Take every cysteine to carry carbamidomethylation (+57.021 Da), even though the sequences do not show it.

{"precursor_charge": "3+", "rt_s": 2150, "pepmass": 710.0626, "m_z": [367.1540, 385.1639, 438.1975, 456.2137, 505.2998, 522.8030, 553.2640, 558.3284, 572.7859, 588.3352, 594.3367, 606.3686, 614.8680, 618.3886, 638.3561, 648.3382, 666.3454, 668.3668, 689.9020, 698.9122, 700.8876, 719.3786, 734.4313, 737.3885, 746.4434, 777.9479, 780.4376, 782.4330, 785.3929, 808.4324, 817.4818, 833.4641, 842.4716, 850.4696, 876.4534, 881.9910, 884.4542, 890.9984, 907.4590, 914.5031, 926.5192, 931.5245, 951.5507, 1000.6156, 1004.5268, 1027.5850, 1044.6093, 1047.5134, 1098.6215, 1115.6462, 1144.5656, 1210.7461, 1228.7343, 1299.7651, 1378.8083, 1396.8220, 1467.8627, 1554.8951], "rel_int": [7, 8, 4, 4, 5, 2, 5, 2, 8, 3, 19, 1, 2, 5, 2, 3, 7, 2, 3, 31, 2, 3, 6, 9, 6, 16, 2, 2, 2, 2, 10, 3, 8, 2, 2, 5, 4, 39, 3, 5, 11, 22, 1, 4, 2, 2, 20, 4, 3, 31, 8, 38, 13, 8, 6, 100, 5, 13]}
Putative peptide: LYAPESAPALALNAQIEKTK (0.99)
Elemental formula: C96H158N24O30
Theoretical neutral mass: 2127.1576 Da
Explained intensity: 75%
Residues whose order the peaks leave open: L1-Y2, E17-K20
Fragment matches: 505.30 (y4+), 522.80 (y9++), 553.26 (internal PESAPA), 558.33 (y10++), 594.34 (y17+++), 614.87 (y11++), 618.39 (y5+), 689.90 (y13-H2O++), 698.91 (y13++), 734.43 (y14++), 746.44 (y6+), 777.95 (y15++), 817.48 (y7+), 833.46 (y16-H2O++), 842.47 (y16++), 881.99 (y17-H2O++), 891.00 (y17++), 914.50 (y8-NH3+), 926.52 (y18++), 931.52 (y8+), 1027.59 (y9-NH3+), 1044.61 (y9+), 1098.62 (y10-NH3+), 1115.65 (y10+), 1228.73 (y11+), 1299.77 (y12+), 1378.81 (y13-H2O+), 1396.82 (y13+), 1467.86 (y14+), 1554.90 (y15+)

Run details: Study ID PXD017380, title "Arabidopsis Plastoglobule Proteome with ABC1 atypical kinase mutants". Species of origin: Arabidopsis thaliana. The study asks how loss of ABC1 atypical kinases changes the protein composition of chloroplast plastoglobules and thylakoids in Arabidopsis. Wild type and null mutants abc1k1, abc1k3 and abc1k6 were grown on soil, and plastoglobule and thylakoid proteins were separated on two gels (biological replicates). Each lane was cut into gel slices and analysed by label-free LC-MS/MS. Experimental condition: strain: Col-0; time: 2.5 weeks growth; medium: soil, 16 hour photoperiod. The sample was digested using trypsin. Instrument for these spectra: Q Exactive.